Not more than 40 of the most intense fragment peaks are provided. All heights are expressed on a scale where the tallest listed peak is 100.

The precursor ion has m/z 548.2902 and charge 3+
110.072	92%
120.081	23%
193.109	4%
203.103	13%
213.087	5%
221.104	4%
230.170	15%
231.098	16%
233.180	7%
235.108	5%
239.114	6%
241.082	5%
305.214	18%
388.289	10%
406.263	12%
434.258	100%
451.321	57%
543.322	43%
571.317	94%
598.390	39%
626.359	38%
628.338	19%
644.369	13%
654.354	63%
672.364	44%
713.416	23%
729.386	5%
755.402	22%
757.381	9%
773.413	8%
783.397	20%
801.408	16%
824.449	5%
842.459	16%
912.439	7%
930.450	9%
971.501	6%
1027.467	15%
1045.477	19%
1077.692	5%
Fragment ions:
451.321	y1 +K[TMTpro]
598.390	y2 +F
713.416	y3 +D
842.459	y4 +E
971.501	y5 +E
434.258	b1 +[TMTpro]-E
571.317	b2 +H
672.364	b3 +T
801.408	b4 +E
930.450	b5 +E
1045.477	b6 +D
824.449	y4-H2O
654.354	b3-H2O
783.397	b4-H2O
912.439	b5-H2O
1027.467	b6-H2O
406.263	a1
543.322	a2
644.369	a3
773.413	a4
203.103	internal TE-CO
213.087	internal TE-H2O
221.104	internal HT-H2O
231.098	internal TE
239.114	internal HT
110.072	Imm-H
120.081	Imm-F
305.214	intact tag
Likeliest peptide: [TMTpro]-EHTEEDFK[TMTpro] (confidence 99%)
Chemical formula: C60[13C]14H113N13[15N]4O24
Error: -0.5 ppm
Matched intensity: 85%
Protein: Large ribosomal subunit protein mL48 (MRPL48, Q96GC5)
Observed mass: 1641.849 Da
Residues whose order the peaks leave open: none

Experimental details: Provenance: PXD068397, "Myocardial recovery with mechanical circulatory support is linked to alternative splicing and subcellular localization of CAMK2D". Sampled organism(s): Homo sapiens. For digestion, trypsin was used. MS instrument: Q Exactive HF-X. Charge deconvolution was applied to those fragments whose charge was readable.